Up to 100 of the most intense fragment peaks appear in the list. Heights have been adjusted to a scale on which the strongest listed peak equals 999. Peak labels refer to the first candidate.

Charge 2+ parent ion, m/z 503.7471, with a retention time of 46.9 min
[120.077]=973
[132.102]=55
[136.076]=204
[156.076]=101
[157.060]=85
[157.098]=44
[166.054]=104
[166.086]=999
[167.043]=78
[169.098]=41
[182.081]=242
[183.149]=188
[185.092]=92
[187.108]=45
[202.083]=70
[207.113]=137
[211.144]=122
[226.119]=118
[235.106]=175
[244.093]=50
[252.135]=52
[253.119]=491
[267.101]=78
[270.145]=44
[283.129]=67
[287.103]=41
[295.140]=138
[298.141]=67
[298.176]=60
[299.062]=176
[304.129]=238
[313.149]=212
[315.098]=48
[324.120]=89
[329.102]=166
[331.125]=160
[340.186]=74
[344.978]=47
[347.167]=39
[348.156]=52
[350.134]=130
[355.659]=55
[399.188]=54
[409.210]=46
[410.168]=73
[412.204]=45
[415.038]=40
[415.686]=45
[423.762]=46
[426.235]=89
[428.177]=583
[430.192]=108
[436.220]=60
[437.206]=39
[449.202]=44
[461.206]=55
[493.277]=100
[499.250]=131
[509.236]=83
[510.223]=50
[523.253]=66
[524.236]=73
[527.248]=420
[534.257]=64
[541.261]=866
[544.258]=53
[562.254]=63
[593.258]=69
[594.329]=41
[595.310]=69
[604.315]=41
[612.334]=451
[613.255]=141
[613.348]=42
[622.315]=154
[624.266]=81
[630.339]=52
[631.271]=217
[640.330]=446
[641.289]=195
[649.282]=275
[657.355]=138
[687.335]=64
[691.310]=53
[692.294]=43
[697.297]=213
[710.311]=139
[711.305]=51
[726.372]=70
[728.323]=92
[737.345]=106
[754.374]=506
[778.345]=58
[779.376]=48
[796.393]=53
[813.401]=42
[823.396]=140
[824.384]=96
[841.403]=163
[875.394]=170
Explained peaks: 166.086 -> y1, 253.119 -> y2, 211.144 -> b2, 298.176 -> b3, 426.235 -> b4, 541.261 -> b5, 640.330 -> b6, 754.374 -> b7, 841.403 -> b8, 235.106 -> y2-H2O, 350.134 -> y3-NH3, 449.202 -> y4-NH3, 691.310 -> y6-H2O, 692.294 -> y6-NH3, 875.394 -> y8-H2O, 409.210 -> b4-NH3, 523.253 -> b5-H2O, 524.236 -> b5-NH3, 622.315 -> b6-H2O, 737.345 -> b7-NH3, 823.396 -> b8-H2O, 824.384 -> b8-NH3, 183.149 -> a2, 612.334 -> a6, 295.140 -> internal PSQ-H2O, 313.149 -> internal PSQ, 331.125 -> internal SQD, 428.177 -> internal PSQD, 430.192 -> internal SQDV, 527.248 -> internal PSQDV, 641.289 -> internal PSQDVN
Peptide candidates:
#1 LPSQDVNSF [98%]
Molecular formula: C44H67N11O16
Explained intensity: 53%
Backbone bonds with an ion: 7 of 8
From protein: NEDD4-binding protein 2 (N4BP2, Q86UW6)
Observed mass: 1005.480 Da

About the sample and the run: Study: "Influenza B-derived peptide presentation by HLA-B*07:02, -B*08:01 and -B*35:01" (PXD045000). The sample was taken from Homo sapiens. Conditions of this sample: strain: C1R.B*35:01; material: B-lymphoblastoid cells; genotype: transfected with HLA-B*35:01; treatment: uninfected; extract: HLA class I peptides immunopurified with W6/32 antibody; fraction: pool 4. Protease digestion: not performed. These spectra were measured on Q Exactive.